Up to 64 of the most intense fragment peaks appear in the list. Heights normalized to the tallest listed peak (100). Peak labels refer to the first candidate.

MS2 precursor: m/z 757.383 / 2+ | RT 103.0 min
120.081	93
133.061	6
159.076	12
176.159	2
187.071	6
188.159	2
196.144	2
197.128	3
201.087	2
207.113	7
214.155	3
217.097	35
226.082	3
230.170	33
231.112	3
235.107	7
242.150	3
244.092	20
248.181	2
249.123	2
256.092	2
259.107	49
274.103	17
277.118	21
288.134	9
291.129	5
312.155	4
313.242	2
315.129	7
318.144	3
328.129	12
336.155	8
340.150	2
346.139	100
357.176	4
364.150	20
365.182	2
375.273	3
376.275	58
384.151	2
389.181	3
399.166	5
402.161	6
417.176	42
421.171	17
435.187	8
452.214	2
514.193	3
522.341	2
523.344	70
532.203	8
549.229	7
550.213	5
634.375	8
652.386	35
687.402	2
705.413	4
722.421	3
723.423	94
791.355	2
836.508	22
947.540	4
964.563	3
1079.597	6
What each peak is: 376.275 is y1 +K(+229.16) | 523.344 is y2 +F | 652.386 is y3 +E | 723.423 is y4 +A | 836.508 is y5 +I | 964.563 is y6 +Q | 1079.597 is y7 +D | 277.118 is b2 +(+42.01)-SF | 364.150 is b3 +S | 435.187 is b4 +A | 550.213 is b5 +D | 791.355 is b7 +QI | 634.375 is y3-18 | 705.413 is y4-18 | 947.540 is y6-17 | 259.107 is b2-18 | 346.139 is b3-18 | 417.176 is b4-18 | 532.203 is b5-18 | 249.123 is a2 | 336.155 is a3 | 159.076 is internal SA | 187.071 is internal AD | 201.087 is internal AE | 207.113 is internal FS-28 | 214.155 is internal QI-28 | 217.097 is internal FS-18 | 235.107 is internal FS | 242.150 is internal QI | 244.092 is internal DQ | 256.092 is internal SAD-18 | 274.103 is internal SAD | 315.129 is internal ADQ | 357.176 is internal DQI | 402.161 is internal SADQ | 421.171 is internal FSAD | 120.081 is Imm-F | 230.170 is whole tag
Plausible peptides:
1) (+42.01)-SFSADQIAEFK(+229.16): 0.99
Intensity explained: 90%
Bonds covered: 9 of 10
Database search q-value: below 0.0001
From protein: Myosin light chain 1/3, skeletal muscle isoform (MYL1, F6ZGD1)

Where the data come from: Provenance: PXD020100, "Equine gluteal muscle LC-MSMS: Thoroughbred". The sample originates from Equus caballus. Sample details: strain: Thoroughbred; material: gluteus medius muscle; mixed groups: 5 RER-susceptible and 5 control horses in one TMT11 multiplex. Protease used: trypsin. Spectrometer: Q Exactive HF.